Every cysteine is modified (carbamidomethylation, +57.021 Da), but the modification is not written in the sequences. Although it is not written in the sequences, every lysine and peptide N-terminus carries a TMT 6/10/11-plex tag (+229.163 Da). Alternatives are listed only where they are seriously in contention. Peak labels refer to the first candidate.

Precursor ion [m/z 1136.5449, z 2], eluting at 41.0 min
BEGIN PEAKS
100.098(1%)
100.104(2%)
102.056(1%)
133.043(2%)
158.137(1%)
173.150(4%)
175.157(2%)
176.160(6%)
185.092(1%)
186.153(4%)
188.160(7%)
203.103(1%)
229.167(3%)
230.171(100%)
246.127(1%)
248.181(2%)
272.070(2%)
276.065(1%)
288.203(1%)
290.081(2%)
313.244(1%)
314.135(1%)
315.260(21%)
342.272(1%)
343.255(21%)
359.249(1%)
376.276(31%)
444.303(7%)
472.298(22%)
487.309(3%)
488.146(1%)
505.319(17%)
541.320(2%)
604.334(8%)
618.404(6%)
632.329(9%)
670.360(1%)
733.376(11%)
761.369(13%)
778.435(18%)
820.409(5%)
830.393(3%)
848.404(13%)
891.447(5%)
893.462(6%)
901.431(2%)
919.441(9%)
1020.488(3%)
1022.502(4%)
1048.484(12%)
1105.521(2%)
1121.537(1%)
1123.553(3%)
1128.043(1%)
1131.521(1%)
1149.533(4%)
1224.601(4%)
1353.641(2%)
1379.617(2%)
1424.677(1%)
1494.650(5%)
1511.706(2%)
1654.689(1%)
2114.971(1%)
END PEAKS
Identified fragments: 102.056 = immonium E | 133.043 = immonium C(cam) | 185.092 = int TT-H2O | 203.103 = int TT | 230.171 = whole tag | 272.070 = int EC-H2O | 276.065 = int DC | 290.081 = int EC | 315.260 = a(1) | 343.255 = b(1) | 359.249 = y(1)-NH3 | 376.276 = y(1) | 444.303 = a(2) | 472.298 = b(2) | 487.309 = y(2)-H2O | 505.319 = y(2) | 604.334 = a(3) | 618.404 = y(3) | 632.329 = b(3) | 733.376 = a(4) | 761.369 = b(4) | 778.435 = y(4) | 820.409 = a(5) | 830.393 = b(5)-H2O | 848.404 = b(5) | 891.447 = a(6) | 893.462 = y(5) | 901.431 = b(6)-H2O | 919.441 = b(6) | 1020.488 = a(7) | 1022.502 = y(6) | 1048.484 = b(7) | 1121.537 = a(8) | 1123.553 = y(7) | 1131.521 = b(8)-H2O | 1149.533 = b(8) | 1224.601 = y(8) | 1353.641 = y(9) | 1379.617 = b(10) | 1424.677 = y(10) | 1494.650 = b(11) | 1511.706 = y(11) | 1654.689 = b(12)
Suggested sequence: IECESAETTEDCIEK, almost certain
Modifications: only the fixed ones
Elemental formula: C87[13C]8H156N20[15N]2O37S2
Theoretical neutral mass: 2271.0652 Da
Mass error: +4.4 ppm
Bond coverage: 14 of 14
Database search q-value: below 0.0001
Observed mass: 2271.075 Da

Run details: This sample is of Mus musculus origin. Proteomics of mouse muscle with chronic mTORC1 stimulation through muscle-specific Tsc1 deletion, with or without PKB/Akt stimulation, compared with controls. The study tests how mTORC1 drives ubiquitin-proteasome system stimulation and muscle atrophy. Sample conditions: material: skeletal muscle. The digest was prepared with trypsin. Analysis was carried out on Q Exactive HF.